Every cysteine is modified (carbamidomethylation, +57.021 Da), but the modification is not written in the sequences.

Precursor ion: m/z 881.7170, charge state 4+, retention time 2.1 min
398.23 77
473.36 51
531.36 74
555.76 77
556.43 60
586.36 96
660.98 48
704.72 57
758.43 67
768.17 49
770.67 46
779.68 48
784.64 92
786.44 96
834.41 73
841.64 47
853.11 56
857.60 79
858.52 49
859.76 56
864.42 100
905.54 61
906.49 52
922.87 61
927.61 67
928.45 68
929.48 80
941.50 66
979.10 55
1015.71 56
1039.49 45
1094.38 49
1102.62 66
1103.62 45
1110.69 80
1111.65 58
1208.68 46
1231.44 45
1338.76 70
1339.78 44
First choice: LNVAPGLLNDAFISAM(+15.99)AEICSPLPGAVSLLNAIR
Assignment confidence: 0.90
Mods: oxidation on M16
Molecular formula: C156H259N41O47S2
Calculated monoisotopic mass: 3522.8578 Da
Fragment assignments: y4 473.36, y5 586.36, y7 786.44, y11 1110.69, y17++ 905.54, y18++ 941.50, b4 398.23, b13 1338.76, b18++ 922.87, b19++ 979.10, b21++ 1102.62, y11 isotope 1111.65, b13 isotope 1339.78

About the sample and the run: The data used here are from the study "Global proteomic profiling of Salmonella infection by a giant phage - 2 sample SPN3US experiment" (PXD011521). Digestion of the proteins employed trypsin. These spectra were measured on LTQ Orbitrap Velos. Low-resolution MS/MS; allow 0.5 m/z on fragment masses.